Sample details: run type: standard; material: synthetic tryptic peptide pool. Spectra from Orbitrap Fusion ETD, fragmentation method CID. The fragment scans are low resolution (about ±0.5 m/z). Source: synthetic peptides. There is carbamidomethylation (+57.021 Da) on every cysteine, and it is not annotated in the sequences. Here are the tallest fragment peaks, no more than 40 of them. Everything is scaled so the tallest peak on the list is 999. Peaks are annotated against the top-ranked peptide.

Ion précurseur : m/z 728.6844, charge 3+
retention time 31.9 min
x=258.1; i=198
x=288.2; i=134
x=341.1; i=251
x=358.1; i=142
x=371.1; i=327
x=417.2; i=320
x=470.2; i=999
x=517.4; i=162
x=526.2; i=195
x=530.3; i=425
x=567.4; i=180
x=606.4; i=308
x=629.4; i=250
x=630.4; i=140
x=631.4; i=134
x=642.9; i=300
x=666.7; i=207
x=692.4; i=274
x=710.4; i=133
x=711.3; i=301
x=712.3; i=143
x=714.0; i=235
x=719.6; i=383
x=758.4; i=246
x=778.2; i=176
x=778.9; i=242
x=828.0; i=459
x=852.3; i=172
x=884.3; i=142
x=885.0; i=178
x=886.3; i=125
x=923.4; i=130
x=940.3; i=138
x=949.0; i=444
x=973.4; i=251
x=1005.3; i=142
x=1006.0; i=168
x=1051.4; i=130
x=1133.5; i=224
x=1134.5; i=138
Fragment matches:
| m/z | ion |
|---|---|
| 288.2 | y2 |
| 417.2 | y3 |
| 517.4 | b10-H2O^2 |
| 526.2 | b10^2 |
| 530.3 | y4 |
| 567.4 | y9^2 |
| 606.4 | b11^2 |
| 629.4 | y5 |
| 666.7 | y11^2 |
| 714.0 | b13^2 |
| 758.4 | y6 |
| 778.2 | b14^2 |
| 828.0 | b15^2 |
| 852.3 | b8 or y14^2 |
| 884.3 | b16^2 |
| 886.3 | y7 |
| 923.4 | b9 |
| 949.0 | b17^2 |
| 973.4 | y8 |
| 1051.4 | b10 |
| 1133.5 | y9 |
| 1134.5 | y9 13C |
Plausible peptides:
1) SGEAHELQAQCSQEVLELR, 99%
PTMs: only the fixed ones | Precursor error: +1.7 ppm | Share of listed intensity explained: 52% | Cleavages seen: 10 of 18 | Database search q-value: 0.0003 | Observed mass: 2183.031 Da